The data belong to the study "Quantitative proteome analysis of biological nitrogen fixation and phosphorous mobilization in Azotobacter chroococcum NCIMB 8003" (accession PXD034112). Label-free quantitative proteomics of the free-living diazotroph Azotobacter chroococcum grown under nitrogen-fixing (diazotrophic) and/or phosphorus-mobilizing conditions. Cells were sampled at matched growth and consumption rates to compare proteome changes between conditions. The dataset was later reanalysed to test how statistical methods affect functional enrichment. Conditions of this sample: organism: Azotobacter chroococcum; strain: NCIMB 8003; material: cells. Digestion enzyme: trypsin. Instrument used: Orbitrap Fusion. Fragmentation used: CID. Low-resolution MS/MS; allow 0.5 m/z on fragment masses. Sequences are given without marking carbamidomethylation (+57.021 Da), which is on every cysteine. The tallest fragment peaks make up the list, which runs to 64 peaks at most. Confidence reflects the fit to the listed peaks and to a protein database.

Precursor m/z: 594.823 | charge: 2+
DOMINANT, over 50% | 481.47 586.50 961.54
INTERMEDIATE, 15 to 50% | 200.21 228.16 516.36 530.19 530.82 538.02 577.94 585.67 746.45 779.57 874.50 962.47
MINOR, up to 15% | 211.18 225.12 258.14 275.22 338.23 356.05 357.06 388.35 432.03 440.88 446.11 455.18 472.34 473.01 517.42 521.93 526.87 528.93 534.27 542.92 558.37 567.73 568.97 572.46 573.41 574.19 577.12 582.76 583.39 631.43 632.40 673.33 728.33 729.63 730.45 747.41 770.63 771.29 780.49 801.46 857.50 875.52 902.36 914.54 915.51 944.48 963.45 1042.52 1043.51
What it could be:
1. NLSQDDKLQK, very high
Modifications: none | Calculated mass: 1187.6146 Da | Matched intensity: 53% | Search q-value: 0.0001 | Residues the ladder does not order: none
Peak annotations: 275.22 (y2) | 388.35 (y3) | 516.36 (y4) | 631.43 (y5) | 746.45 (y6) | 874.50 (y7) | 961.54 (y8) | 481.47 (y8^2+) | 538.02 (y9^2+) | 228.16 (b2) | 558.37 (b5) | 673.33 (b6) | 801.46 (b7) | 914.54 (b8) | 1042.52 (b9) | 258.14 (y2-17) | 857.50 (y7-17) | 944.48 (y8-17) | 211.18 (b2-17) | 200.21 (a2) | 585.67 (parent-18^2+) | 517.42 (y4 13C) | 632.40 (y5 13C) | 747.41 (y6 13C) | 875.52 (y7 13C) | 915.51 (b8 13C) | 962.47 (y8 13C) | 1043.51 (b9 13C)